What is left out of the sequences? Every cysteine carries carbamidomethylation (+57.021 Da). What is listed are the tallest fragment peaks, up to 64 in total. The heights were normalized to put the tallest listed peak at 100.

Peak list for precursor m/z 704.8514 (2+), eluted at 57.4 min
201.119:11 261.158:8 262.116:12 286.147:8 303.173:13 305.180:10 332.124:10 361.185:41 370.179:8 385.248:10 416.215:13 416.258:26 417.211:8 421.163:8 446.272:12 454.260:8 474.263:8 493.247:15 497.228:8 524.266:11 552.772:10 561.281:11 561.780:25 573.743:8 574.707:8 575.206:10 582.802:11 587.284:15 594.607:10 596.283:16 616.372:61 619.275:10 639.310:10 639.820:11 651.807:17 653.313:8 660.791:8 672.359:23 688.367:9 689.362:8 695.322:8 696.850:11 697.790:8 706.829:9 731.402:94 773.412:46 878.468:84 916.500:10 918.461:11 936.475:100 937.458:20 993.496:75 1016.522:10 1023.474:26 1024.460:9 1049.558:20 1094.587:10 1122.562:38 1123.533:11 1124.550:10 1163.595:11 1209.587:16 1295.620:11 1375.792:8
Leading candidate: LSSQDFDSLLQR (prob. 99%)
Modified residues: none
Formula: C60H97N17O22
Error: -7.9 ppm
Intensity explained: 36%
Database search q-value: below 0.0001
From protein: Mitochondrial ubiquitin ligase activator of NFKB 1 (MUL1, Q969V5)
Observed mass: 1407.688 Da
Specificity: one end was not made by the enzyme
Order not fixed by the main ion series: S8-L9, Q11-R12
Matched peaks: y6 (731.40); y7 (878.47); y8 (993.50); y5 (616.37); y3 (416.26); y10-NH3^2+ (596.28); b4 (416.22); y2 (303.17); y9^2+ (561.28); y11 (1295.62); y11-H2O^2+ (639.31); y9-NH3^2+ (552.77); y2-NH3 (286.15)

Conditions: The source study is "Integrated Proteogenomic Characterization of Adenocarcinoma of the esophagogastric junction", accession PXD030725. Derived from Homo sapiens. Sample conditions: material: esophagogastric junction tissue. Peptides were produced with trypsin as the protease. Run on autoflex.